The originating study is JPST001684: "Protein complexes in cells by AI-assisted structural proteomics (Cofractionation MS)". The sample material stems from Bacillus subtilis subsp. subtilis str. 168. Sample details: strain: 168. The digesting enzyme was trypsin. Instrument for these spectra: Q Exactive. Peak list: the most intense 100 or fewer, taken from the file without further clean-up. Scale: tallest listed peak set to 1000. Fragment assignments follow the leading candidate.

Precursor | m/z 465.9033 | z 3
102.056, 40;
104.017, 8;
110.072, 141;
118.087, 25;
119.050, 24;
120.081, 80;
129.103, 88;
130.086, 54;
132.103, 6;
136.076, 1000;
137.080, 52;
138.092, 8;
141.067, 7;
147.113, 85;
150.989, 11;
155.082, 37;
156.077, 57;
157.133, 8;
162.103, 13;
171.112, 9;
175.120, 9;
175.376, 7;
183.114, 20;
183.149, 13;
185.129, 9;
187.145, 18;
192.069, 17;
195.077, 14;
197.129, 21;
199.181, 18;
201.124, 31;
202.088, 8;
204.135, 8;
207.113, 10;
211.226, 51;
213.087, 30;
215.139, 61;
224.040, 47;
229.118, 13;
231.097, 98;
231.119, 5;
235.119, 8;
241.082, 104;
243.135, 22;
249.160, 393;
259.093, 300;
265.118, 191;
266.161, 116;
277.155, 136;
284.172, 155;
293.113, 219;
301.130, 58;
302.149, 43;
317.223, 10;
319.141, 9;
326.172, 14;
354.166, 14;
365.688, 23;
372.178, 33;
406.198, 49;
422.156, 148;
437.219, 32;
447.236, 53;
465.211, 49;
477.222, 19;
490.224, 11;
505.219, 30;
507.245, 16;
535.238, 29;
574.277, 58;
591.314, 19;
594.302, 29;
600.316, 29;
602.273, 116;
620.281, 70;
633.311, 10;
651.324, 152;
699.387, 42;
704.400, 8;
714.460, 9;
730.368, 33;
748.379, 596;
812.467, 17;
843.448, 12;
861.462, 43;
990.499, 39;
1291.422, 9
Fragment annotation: 147.113 y1, 284.172 y2, 447.236 y3, 594.302 y4, 651.324 y5, 748.379 y6, 861.462 y7, 990.499 y8, 277.155 b2, 406.198 b3, 535.238 b4, 129.103 y1-H2O, 130.086 y1-NH3, 266.161 y2-H2O, 249.160 a2, 507.245 a4, 155.082 int(PG), 215.139 int(EL-CO), 231.097 int(EE-CO), 241.082 int(EE-H2O), 243.135 int(EL), 259.093 int(EE), 265.118 int(YE-CO), 293.113 int(YE), 301.130 int(YH), 302.149 int(PGF), 354.166 int(EEL-H2O), 372.178 int(EEL), 422.156 int(YEE), 465.211 int(PGFY), 505.219 int(GFYH), 602.273 int(PGFYH), 102.056 imm. E, 110.072 imm. H, 120.081 imm. F, 136.076 imm. Y, 137.080 imm. Y M+1
Best match: LYEELPGFYHK (confident, 99%)
Calculated mass: 1394.6871 Da; Precursor error: +0.7 ppm; Bonds covered: 9 of 10; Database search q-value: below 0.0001; Source protein: CCA-adding enzyme (cca, P42977); Taxon: Bacillus subtilis; Observed mass: 1394.688 Da